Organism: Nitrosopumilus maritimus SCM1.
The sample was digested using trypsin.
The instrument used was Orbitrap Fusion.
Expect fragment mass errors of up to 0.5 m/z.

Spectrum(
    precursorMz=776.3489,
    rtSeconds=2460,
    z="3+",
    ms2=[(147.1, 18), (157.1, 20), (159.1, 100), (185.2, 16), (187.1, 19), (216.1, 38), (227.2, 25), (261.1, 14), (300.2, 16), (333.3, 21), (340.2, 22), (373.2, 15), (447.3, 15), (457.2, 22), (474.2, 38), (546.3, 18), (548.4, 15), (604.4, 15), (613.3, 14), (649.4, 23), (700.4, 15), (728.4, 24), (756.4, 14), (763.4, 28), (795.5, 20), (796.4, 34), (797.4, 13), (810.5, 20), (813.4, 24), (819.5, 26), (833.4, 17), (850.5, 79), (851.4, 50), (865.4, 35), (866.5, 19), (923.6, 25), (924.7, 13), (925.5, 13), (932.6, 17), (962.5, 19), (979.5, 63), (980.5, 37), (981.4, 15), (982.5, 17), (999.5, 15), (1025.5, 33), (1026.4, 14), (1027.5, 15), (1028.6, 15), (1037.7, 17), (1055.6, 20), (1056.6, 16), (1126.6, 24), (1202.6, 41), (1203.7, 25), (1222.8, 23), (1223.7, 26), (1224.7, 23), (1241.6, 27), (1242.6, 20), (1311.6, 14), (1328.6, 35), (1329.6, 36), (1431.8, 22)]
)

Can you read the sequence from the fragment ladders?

Precursor record: m/z 776.3489 | charge 3+ | neutral mass 2326.025 Da.

y series | from C-terminus | start H2O + H+ (19.018):
y1 147.1: +128.1 = K/Q
y2 333.3: +186.2 = W
y4 548.4: +215.1 = tentatively K/Q + S, or N + T, order unknown
y5 649.4: +101.0 = T
y6 763.4: +114.0 = N
y7 850.5: +87.1 = S
y8 979.5: +129.0 = E
y9 1126.6: +147.1 = F
y10 1241.6: +115.0 = D
y11 1328.6: +87.0 = S
Final y -> MH+: 998.4 = residues left unassigned

b ladder (N-terminus first), start = proton (1.007):
b 373.2: +372.2 = maybe W + W
b 474.2: +101.0 = T
b 700.4: +226.2 = tentatively E + P, or L/I + L/I, order unknown
b 813.4: +113.0 = L/I
b 999.5: +186.1 = W

The steps fix (372.2 Da)T(226.2 Da)LWSDFESNT(215.1 Da)W(K/Q), where a mass stands for residues that they leave open. Any L could be I.

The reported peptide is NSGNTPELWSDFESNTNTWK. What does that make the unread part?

372.2: NSGN, 372.139 by calculation
226.2: PE, 226.095 by calculation
215.1: NT, 215.091 by calculation
Total: 2326.014 Da calculated, 2326.025 Da from the precursor.

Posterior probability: 99%
Peak assignments: 147.1 -> y1, 333.3 -> y2, 548.4 -> y4, 649.4 -> y5, 763.4 -> y6, 850.5 -> y7, 979.5 -> y8, 1126.6 -> y9, 1241.6 -> y10, 1328.6 -> y11, 373.2 -> b4, 474.2 -> b5, 700.4 -> b7, 813.4 -> b8, 999.5 -> b9, 833.4 -> y7-NH3, 962.5 -> y8-NH3, 1311.6 -> y11-NH3, 185.2 -> b2-NH3, 457.2 -> b5-NH3, 795.5 -> b8-H2O, 796.4 -> b8-NH3, 982.5 -> b9-NH3, 159.1 -> Imm-W, 797.4 -> b8-NH3 isotope, 851.4 -> y7 isotope, 980.5 -> y8 isotope, 1242.6 -> y10 isotope